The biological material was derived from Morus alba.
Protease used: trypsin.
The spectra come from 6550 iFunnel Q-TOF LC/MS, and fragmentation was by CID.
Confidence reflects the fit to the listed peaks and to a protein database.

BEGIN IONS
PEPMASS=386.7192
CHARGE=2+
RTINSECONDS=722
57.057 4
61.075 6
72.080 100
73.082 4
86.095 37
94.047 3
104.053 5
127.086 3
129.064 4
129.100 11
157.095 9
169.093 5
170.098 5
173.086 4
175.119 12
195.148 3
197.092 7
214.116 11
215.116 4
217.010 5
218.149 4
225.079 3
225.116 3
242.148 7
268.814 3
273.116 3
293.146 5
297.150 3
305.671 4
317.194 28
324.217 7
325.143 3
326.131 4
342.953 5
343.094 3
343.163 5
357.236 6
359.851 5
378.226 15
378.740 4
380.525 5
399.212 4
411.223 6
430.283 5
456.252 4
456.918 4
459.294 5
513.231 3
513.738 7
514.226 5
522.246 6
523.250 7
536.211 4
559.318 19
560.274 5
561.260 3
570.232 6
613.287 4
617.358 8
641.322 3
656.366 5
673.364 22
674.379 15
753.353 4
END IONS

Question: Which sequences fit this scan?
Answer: VNEIAAR (95%)

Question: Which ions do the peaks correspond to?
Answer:
72.080  V immonium
73.082  V immonium M+1
86.095  L/I immonium
175.119  y1
197.092  b2-NH3
214.116  b2
317.194  y3
326.131  b3-NH3
343.163  b3
430.283  y4
456.252  b4
559.318  y5
673.364  y6

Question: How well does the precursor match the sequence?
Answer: The calculated m/z equals 386.7192; accordingly, the error equals -0.1 ppm.